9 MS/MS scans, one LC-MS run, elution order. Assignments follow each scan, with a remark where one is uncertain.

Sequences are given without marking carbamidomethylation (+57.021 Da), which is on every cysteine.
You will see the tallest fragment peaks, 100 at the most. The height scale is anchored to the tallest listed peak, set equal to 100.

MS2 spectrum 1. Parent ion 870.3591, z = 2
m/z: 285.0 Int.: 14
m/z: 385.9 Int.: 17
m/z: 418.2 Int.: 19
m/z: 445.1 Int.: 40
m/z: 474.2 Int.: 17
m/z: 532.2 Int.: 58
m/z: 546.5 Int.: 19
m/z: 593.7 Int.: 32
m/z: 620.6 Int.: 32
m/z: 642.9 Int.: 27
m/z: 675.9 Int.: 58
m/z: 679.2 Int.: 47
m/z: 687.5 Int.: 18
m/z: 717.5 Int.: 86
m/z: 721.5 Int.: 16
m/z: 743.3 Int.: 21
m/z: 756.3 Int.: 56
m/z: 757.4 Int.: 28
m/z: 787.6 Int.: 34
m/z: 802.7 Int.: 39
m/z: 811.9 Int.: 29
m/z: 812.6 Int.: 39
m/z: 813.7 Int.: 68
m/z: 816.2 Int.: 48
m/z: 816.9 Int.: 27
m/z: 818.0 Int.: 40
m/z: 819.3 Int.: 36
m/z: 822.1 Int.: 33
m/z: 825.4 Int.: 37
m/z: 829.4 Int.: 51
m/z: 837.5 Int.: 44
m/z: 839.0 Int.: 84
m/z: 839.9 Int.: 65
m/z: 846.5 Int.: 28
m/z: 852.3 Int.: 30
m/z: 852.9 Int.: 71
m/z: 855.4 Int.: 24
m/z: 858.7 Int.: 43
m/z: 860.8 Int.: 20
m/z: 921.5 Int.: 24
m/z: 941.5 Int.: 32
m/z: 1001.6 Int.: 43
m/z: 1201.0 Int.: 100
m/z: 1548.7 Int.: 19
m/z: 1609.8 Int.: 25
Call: none found

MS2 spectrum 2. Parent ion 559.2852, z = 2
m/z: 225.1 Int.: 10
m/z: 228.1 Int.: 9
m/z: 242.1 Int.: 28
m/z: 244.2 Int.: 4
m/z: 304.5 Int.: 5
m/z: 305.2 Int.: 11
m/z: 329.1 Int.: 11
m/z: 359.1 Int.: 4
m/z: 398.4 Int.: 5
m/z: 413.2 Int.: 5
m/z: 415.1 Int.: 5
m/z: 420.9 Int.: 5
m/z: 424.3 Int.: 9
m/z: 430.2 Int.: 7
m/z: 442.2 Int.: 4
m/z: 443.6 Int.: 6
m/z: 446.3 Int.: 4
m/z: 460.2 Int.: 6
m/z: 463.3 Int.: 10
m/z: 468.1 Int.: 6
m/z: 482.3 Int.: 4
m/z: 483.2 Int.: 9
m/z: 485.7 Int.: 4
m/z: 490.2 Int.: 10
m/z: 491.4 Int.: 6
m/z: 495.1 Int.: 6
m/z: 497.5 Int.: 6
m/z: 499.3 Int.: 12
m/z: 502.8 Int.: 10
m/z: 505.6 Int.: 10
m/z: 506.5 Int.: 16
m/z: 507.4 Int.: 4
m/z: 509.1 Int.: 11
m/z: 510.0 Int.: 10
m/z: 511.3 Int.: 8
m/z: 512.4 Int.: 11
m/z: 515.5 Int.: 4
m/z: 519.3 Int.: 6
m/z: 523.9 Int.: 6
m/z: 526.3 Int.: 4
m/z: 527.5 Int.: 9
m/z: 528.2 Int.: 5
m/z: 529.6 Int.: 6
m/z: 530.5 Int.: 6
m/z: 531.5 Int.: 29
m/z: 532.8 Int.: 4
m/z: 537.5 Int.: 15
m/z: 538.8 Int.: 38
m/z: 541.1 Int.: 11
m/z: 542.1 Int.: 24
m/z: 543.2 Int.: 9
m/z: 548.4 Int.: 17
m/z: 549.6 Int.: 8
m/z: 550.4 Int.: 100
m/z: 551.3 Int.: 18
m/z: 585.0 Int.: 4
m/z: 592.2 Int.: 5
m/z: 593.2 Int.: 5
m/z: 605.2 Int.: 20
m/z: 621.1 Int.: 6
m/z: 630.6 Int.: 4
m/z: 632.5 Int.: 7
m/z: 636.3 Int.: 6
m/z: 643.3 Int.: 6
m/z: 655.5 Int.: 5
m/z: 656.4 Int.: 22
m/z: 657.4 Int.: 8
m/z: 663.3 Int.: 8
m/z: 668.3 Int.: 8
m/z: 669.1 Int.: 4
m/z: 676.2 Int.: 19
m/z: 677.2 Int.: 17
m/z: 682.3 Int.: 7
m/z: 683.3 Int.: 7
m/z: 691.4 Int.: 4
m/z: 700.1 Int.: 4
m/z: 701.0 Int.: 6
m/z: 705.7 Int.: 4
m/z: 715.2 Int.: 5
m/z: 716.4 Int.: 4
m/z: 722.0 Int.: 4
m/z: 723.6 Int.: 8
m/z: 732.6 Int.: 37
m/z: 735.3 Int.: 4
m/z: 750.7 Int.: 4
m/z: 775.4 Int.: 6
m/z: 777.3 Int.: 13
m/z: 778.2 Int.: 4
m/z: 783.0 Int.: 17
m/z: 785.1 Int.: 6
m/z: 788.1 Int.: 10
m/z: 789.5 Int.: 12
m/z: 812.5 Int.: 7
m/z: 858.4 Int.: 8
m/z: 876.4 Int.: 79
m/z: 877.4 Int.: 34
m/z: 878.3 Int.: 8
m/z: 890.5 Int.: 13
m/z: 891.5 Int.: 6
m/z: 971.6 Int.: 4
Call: LQSLADGEER
ID confidence: 0.95
Other candidates: none
Order taken from the database: G7-R10
Identified fragments: {"225.1": "b2-NH3", "242.1": "b2", "329.1": "b3", "415.1": "y3-H2O", "424.3": "b4-H2O", "442.2": "b4", "490.2": "y4", "502.8": "y9²⁺", "550.4": "prec-H2O²⁺", "605.2": "y5", "668.3": "b7-NH3", "676.2": "y6", "789.5": "y7", "858.4": "y8-H2O", "876.4": "y8", "877.4": "y8 isotope"}

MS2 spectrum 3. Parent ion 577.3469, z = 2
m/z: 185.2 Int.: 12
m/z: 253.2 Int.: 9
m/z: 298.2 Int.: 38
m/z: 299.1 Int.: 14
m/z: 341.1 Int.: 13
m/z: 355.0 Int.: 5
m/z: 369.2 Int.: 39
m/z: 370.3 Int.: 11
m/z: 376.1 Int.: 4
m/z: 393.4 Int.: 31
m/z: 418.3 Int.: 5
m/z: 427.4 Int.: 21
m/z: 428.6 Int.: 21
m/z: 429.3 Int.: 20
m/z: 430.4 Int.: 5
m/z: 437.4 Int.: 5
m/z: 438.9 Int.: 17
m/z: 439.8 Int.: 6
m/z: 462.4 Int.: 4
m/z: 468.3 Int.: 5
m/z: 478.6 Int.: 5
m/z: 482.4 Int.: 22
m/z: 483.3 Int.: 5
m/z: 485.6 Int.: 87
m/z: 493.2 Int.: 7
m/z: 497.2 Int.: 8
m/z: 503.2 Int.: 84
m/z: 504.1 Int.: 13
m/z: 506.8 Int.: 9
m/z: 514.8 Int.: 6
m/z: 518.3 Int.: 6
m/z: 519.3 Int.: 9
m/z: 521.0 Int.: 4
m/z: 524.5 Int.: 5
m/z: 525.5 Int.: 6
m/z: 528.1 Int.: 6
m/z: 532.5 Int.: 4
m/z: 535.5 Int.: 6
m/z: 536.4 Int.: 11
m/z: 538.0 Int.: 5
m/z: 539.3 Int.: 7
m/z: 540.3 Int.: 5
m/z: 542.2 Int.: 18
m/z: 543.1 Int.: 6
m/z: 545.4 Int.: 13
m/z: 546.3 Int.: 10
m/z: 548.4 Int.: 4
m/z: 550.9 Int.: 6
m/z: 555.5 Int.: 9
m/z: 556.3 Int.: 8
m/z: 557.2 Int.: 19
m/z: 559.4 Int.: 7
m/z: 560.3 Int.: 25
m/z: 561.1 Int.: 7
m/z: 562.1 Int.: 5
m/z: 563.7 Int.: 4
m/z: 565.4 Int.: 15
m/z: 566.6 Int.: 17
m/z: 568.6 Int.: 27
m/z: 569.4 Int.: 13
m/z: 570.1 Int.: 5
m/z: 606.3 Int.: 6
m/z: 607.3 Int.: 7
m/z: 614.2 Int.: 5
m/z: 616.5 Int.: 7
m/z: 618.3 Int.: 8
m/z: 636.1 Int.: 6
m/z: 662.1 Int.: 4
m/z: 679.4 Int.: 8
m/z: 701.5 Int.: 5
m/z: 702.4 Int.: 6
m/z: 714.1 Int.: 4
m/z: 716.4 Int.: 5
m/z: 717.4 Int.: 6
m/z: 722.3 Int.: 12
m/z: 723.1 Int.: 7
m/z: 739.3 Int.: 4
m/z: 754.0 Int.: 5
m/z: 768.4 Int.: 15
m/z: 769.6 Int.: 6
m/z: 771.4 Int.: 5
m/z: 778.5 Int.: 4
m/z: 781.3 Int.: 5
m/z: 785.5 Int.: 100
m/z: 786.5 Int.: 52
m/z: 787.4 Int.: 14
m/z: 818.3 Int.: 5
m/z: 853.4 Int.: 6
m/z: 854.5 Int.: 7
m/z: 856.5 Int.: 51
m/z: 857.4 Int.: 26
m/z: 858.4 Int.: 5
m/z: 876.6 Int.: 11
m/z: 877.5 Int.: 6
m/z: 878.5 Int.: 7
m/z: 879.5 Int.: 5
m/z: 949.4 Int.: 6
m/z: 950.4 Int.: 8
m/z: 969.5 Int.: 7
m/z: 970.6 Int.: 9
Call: AILAPQQGVTR
ID confidence: 0.80
Other candidates: none
Identified fragments: {"185.2": "b2", "298.2": "b3", "369.2": "b4", "370.3": "b4 isotope", "393.4": "y7²⁺", "485.6": "y9²⁺", "560.3": "y5", "561.1": "y5 isotope", "568.6": "prec-H2O²⁺", "722.3": "b7", "768.4": "y7-NH3", "769.6": "y7-NH3 isotope", "785.5": "y7", "786.5": "y7 isotope", "856.5": "y8", "857.4": "y8 isotope", "878.5": "b9", "879.5": "b9 isotope", "969.5": "y9"}

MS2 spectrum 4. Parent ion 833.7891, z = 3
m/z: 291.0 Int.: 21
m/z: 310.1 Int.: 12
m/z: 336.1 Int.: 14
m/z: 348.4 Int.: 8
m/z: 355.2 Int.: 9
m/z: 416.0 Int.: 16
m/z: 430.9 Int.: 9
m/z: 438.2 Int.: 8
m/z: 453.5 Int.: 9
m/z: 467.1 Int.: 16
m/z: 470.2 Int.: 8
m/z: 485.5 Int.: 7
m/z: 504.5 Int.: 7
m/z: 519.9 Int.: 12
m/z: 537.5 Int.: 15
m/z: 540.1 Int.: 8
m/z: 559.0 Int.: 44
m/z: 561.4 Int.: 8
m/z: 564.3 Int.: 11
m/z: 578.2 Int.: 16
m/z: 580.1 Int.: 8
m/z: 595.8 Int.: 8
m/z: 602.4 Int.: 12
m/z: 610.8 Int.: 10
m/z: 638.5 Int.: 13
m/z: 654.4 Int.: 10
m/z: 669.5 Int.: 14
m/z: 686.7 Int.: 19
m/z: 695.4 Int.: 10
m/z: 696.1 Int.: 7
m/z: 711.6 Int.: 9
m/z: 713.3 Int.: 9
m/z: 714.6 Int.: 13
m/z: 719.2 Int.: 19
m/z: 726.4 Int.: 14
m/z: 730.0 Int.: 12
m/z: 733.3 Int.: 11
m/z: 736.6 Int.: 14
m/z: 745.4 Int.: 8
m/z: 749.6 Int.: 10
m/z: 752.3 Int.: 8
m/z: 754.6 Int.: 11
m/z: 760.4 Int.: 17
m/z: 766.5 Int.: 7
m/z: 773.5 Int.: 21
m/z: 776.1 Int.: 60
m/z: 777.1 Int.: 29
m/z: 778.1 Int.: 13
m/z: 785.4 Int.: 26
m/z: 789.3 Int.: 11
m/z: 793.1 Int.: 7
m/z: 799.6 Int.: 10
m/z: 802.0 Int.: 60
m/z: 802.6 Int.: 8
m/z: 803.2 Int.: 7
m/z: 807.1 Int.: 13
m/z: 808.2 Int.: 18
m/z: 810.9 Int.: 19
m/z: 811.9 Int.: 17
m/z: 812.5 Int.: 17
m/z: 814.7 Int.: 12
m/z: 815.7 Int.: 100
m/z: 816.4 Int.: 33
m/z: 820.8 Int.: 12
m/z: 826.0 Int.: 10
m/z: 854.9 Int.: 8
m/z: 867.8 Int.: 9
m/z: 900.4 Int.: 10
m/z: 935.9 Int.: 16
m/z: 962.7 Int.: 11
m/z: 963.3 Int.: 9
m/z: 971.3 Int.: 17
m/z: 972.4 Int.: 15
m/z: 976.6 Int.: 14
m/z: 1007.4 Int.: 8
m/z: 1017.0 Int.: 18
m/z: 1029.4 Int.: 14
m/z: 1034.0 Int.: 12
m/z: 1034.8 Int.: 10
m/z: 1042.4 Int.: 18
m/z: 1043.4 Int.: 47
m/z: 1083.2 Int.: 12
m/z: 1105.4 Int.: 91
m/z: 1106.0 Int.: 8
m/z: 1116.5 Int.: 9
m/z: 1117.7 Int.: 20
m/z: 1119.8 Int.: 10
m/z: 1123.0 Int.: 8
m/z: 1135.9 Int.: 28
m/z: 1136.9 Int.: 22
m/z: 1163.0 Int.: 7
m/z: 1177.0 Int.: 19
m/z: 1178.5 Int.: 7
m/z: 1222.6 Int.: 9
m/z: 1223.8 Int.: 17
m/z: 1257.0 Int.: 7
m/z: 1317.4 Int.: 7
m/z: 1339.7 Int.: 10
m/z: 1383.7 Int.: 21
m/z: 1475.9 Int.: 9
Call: none found

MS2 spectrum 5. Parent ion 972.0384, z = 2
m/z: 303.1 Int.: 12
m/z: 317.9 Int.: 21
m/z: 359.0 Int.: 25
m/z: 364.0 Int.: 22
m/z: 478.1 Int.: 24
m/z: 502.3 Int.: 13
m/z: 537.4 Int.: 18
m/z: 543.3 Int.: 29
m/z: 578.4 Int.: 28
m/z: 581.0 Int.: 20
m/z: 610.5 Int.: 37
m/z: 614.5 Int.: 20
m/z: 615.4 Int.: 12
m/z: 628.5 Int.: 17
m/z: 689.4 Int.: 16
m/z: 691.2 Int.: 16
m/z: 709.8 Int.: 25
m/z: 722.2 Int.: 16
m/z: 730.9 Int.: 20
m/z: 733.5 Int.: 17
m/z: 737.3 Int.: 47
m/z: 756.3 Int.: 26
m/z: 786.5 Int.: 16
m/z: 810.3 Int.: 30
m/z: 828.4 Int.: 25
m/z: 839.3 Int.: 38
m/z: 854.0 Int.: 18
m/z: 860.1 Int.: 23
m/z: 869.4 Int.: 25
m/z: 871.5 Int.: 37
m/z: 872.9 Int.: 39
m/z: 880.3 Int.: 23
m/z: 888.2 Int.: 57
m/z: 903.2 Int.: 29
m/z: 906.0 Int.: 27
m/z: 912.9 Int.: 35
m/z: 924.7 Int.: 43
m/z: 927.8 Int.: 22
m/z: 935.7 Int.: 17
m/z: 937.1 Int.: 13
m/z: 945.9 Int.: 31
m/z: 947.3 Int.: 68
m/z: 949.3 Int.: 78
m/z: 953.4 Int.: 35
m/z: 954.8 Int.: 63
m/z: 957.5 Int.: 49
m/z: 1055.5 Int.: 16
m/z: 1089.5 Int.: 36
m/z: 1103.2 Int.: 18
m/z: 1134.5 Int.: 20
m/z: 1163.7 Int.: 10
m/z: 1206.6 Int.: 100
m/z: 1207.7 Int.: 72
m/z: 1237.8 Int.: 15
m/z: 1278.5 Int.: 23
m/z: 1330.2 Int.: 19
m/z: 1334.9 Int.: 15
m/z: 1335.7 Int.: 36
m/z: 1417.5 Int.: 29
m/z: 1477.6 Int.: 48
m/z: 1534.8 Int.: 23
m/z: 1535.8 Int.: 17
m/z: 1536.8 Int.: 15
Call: ISHASLQPGGGQPVAPSAIR
ID confidence: 0.95
Other candidates: none
Order taken from the database: I1-A4, S5-Q7, P8-Q12, P13-V14, P16-S17, I19-R20
Identified fragments: {"359.0": "y3", "478.1": "b5-H2O", "543.3": "y5", "614.5": "y6", "737.3": "b7", "810.3": "y8", "828.4": "b18²⁺", "1206.6": "y13", "1207.7": "y13 isotope", "1534.8": "y16", "1535.8": "y16 isotope"}

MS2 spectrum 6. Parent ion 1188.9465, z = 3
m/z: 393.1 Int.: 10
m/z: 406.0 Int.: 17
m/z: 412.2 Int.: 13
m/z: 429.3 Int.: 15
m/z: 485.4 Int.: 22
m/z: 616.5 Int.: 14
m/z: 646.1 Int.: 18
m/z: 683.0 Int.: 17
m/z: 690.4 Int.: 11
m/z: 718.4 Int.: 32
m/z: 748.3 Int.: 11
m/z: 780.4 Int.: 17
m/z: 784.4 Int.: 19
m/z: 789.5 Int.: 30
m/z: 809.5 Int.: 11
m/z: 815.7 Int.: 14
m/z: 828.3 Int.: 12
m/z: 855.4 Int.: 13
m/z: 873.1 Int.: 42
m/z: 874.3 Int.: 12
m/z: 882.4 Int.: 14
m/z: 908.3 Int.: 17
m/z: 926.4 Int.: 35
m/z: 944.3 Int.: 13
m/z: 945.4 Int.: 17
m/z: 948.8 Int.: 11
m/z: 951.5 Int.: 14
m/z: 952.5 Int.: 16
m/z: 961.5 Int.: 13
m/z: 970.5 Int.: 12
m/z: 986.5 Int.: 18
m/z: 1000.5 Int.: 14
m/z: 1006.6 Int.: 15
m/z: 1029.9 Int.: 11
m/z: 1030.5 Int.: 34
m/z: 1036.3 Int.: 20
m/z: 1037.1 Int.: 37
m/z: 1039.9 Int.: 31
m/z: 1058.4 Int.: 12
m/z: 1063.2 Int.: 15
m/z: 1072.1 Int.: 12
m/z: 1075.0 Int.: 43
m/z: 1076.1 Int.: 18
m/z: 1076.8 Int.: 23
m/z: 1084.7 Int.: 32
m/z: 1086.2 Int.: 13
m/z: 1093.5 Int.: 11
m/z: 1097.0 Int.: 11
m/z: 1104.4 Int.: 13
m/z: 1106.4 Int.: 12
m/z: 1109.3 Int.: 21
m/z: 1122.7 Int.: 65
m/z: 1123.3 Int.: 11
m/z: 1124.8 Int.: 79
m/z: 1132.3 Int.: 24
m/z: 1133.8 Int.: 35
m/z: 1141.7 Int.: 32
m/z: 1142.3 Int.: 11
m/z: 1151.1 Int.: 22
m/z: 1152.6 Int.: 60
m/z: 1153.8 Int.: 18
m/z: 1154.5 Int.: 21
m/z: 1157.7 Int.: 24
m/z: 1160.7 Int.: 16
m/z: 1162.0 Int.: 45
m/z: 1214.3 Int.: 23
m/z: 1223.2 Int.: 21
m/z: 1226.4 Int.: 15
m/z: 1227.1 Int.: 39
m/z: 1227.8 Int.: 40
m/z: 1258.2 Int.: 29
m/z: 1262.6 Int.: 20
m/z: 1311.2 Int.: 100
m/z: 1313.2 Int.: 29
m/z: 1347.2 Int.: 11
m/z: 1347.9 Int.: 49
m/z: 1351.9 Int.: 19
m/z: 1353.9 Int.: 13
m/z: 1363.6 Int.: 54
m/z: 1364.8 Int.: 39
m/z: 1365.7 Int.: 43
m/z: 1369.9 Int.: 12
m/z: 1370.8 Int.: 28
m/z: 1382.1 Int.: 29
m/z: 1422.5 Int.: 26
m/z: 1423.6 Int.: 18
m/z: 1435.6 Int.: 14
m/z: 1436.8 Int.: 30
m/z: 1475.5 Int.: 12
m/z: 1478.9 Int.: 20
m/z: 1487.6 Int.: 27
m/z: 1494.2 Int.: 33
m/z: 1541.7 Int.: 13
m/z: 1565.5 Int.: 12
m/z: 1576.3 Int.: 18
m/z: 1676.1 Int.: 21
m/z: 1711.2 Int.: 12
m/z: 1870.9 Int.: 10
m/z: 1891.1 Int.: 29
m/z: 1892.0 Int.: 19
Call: no peptide assigned

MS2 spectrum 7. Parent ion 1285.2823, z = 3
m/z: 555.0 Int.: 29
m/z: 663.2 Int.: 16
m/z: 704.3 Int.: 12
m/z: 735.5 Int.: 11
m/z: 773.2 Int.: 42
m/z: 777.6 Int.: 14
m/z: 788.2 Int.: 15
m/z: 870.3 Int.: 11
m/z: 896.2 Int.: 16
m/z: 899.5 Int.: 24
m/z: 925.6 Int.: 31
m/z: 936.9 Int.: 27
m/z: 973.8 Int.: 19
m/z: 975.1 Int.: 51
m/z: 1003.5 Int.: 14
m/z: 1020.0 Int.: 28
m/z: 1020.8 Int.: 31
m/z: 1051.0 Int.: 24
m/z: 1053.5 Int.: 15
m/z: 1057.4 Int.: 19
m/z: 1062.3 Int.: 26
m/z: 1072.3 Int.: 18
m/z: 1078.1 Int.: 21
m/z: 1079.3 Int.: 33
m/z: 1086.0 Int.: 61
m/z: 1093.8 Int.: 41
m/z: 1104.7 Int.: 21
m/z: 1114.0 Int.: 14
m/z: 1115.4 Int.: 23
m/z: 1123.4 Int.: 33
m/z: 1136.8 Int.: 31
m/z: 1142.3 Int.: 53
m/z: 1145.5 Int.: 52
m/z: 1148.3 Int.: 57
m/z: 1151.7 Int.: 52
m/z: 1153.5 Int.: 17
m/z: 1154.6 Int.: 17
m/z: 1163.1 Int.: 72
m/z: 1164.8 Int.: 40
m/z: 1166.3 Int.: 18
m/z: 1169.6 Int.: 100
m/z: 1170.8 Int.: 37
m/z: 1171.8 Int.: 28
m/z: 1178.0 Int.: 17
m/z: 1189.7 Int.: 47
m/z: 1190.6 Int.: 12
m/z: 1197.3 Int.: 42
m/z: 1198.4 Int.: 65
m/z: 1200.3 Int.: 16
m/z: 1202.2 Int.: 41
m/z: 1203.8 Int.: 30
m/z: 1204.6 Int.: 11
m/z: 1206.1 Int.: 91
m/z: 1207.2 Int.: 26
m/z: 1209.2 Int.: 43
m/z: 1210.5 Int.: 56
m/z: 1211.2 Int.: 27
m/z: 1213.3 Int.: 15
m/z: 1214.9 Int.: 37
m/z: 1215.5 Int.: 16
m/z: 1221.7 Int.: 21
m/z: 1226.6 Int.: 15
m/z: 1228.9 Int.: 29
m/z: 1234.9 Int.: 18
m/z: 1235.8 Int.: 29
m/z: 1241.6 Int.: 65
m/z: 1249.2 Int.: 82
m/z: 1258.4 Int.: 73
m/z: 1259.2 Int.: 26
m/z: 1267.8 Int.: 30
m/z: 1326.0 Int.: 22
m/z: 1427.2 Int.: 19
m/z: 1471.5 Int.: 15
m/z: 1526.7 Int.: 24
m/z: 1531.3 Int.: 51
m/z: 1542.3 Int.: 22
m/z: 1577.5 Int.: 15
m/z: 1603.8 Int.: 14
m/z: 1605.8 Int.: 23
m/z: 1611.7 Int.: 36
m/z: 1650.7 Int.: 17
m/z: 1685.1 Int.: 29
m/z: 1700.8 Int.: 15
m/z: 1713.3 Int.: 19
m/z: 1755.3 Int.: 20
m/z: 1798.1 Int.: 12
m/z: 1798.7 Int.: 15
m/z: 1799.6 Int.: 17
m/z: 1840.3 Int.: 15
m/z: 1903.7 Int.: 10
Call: not identified

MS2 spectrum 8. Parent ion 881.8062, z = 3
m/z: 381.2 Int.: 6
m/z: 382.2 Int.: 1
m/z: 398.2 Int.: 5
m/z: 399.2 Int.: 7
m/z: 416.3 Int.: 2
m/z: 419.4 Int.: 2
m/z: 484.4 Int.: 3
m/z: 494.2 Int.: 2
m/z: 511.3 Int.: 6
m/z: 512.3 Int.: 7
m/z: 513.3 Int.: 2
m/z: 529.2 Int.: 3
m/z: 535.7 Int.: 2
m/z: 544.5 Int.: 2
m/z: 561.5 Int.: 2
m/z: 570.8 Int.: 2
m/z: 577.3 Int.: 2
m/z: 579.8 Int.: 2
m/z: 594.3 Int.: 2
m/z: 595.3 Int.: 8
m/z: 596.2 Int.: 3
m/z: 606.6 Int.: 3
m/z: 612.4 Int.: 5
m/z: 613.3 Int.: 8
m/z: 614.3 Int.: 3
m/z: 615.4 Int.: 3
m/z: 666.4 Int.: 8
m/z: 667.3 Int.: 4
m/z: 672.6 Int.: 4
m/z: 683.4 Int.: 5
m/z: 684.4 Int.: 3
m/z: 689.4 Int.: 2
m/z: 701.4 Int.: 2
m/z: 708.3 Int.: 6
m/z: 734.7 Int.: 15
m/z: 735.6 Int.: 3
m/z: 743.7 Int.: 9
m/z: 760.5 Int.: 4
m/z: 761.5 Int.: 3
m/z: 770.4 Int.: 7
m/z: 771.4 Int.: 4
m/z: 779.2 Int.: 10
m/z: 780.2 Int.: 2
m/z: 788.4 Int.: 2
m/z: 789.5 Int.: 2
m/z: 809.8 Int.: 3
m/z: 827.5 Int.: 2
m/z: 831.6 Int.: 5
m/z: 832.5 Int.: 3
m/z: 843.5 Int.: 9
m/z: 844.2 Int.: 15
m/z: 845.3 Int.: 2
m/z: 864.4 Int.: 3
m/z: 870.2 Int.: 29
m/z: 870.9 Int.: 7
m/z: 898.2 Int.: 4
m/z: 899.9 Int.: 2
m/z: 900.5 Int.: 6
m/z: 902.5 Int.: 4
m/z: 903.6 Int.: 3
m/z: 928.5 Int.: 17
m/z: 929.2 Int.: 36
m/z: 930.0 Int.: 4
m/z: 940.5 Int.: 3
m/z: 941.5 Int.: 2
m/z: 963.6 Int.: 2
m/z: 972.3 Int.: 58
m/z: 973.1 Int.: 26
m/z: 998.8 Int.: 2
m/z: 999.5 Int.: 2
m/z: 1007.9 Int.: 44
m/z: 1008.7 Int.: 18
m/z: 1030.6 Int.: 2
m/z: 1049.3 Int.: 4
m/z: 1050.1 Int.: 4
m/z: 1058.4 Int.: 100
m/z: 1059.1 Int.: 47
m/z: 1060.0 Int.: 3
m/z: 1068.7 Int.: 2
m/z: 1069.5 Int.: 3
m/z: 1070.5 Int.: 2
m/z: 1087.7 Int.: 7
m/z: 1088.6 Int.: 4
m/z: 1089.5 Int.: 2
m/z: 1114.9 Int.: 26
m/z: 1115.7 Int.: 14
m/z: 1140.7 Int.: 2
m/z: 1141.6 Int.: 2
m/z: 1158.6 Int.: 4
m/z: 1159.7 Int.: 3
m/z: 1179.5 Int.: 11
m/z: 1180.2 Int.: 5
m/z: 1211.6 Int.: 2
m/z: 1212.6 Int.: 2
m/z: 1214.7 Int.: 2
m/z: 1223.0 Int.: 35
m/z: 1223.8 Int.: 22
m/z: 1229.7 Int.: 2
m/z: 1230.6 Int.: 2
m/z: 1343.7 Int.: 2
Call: unidentified

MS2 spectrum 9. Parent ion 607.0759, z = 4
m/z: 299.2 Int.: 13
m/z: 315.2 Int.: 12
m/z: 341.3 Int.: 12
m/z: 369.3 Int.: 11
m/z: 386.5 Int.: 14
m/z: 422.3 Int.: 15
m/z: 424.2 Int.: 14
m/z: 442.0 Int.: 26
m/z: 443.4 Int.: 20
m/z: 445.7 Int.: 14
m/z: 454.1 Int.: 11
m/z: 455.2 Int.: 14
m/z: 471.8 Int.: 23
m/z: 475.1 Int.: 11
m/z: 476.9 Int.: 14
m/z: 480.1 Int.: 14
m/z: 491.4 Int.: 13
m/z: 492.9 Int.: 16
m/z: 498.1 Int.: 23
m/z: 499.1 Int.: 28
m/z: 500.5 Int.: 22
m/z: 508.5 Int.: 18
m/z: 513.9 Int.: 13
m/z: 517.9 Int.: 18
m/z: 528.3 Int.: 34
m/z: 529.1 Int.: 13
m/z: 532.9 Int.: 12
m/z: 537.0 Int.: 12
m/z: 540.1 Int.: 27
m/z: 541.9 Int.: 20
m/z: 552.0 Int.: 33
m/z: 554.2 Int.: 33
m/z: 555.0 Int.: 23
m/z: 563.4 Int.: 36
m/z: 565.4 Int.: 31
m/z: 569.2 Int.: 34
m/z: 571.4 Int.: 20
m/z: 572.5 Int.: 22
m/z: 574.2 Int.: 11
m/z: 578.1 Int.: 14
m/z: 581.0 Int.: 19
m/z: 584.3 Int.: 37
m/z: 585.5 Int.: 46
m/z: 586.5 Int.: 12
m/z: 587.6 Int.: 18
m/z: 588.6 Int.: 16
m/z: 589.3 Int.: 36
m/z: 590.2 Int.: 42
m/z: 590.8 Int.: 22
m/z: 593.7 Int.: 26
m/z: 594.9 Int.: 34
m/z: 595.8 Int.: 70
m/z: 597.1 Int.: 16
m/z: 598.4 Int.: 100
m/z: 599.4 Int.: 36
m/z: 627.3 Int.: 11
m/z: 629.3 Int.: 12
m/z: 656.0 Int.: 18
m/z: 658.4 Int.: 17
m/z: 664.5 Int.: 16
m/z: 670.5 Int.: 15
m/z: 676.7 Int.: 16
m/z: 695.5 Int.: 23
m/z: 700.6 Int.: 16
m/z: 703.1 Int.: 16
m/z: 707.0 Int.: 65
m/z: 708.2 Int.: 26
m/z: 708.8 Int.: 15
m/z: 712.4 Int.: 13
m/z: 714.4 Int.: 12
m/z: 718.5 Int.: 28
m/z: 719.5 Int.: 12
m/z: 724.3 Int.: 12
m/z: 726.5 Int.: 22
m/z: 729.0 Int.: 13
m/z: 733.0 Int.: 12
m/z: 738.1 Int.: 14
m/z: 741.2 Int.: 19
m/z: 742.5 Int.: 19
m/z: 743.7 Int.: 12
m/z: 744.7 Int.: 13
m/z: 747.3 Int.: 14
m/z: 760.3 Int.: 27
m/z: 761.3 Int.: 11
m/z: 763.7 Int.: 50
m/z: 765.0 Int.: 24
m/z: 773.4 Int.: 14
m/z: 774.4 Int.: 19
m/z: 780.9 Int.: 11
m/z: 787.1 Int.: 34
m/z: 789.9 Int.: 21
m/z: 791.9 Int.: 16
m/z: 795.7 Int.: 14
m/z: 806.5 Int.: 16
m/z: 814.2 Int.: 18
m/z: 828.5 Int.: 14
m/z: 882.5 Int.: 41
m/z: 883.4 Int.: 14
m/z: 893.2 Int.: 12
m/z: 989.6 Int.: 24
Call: unknown

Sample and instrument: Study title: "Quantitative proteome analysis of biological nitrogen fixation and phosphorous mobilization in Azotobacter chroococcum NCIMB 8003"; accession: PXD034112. Cells washed in phosphate buffer, sonicated, proteins precipitated with 2D Clean-Up kit, resuspended in urea buffer; label-free LC-MS/MS on Orbitrap Fusion. Conditions of this sample: organism: Azotobacter chroococcum; strain: NCIMB 8003; material: cells. Peptides were produced with trypsin as the protease. Instrument: Orbitrap Fusion (fragmentation by CID). Expect fragment mass errors of up to 0.5 m/z.